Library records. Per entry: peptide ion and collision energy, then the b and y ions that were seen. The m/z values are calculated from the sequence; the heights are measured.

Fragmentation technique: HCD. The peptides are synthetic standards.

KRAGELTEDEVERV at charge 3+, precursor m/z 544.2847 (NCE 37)
118.086 [40] y1
251.653 [10] y4 2+
271.656 [90] b5 2+
274.187 [260] y2
285.203 [40] b2
328.198 [210] b6 2+
378.722 [120] b7 2+
403.230 [639] y3
413.262 [50] b4
443.243 [80] b8 2+
500.757 [130] b9 2+
502.298 [689] y4
542.305 [729] b5
565.278 [20] b10 2+
631.341 [619] y5
655.389 [370] b6
746.368 [999] y6
751.876 [20] y13 2+
756.436 [110] b7
875.411 [559] y7
885.479 [60] b8
976.458 [190] y8
1000.506 [70] b9
1089.542 [10] y9
1129.548 [30] b10

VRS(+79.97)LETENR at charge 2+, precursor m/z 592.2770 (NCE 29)
175.119 [350] y1
256.177 [430] b2
289.162 [999] y2
418.204 [110] y3
423.175 [260] b3
519.252 [549] y4
648.295 [370] y5
665.302 [390] b5
761.379 [629] y6
895.392 [360] b7
928.377 [260] y7
1009.435 [190] b8

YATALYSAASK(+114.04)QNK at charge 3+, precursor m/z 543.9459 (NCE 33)
131.081 [20] y2 2+
147.113 [110] y1
235.108 [270] b2
261.156 [80] y2
316.180 [10] y4 2+
336.155 [60] b3
359.696 [40] y5 2+
395.214 [50] y6 2+
407.193 [40] b4
430.733 [40] y7 2+
520.277 [70] b5
555.781 [70] y9 2+
612.323 [30] y10 2+
631.352 [999] y4
683.340 [50] b6
698.365 [20] y12 2+
718.384 [430] y5
789.421 [390] y6
860.458 [270] y7
912.446 [20] b9
947.490 [579] y8
1110.554 [280] y9
1223.638 [40] y10

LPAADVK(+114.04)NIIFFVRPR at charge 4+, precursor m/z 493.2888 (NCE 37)
175.119 [50] y1
211.144 [70] b2
272.172 [100] y2
282.181 [30] b3
337.708 [60] y5 2+
353.218 [30] b4
411.243 [320] y6 2+
428.273 [30] y3
462.251 [10] b8 2+
467.785 [759] y7 2+
501.637 [20] y11 3+
524.327 [420] y8 2+
527.341 [50] y4
567.314 [60] b6
581.348 [999] y9 2+
587.337 [60] y14 3+
619.688 [20] y15 3+
674.410 [190] y5
702.417 [250] y10 2+
751.951 [200] y11 2+
809.452 [180] b7
821.478 [180] y6
844.983 [180] y13 2+
880.502 [180] y14 2+
934.562 [100] y7
1047.646 [10] y8
1161.689 [20] y9

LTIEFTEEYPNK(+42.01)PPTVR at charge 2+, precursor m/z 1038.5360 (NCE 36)
175.119 [140] y1
215.139 [270] b2
274.187 [40] y2
328.223 [20] b3
375.235 [10] y3
457.266 [80] b4
472.288 [70] y4
569.341 [779] y5
739.446 [80] y6
853.489 [50] y7
950.542 [999] y8
1113.605 [370] y9
1242.648 [200] y10
1371.690 [110] y11
1472.738 [150] y12
1619.806 [60] y13

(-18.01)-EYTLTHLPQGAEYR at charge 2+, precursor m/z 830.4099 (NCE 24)
175.119 [30] y1
338.182 [120] y2
376.150 [40] b3
467.225 [20] y3
489.234 [30] b4
535.773 [120] y9 2+
586.296 [110] y10 2+
590.282 [80] b5
595.283 [40] y5
642.838 [40] y11 2+
693.362 [30] y12 2+
723.342 [20] y6
727.341 [300] b6
820.395 [999] y7
840.425 [480] b7
933.479 [200] y8
1065.536 [10] b9
1070.538 [110] y9
1171.585 [40] y10
1322.638 [40] b12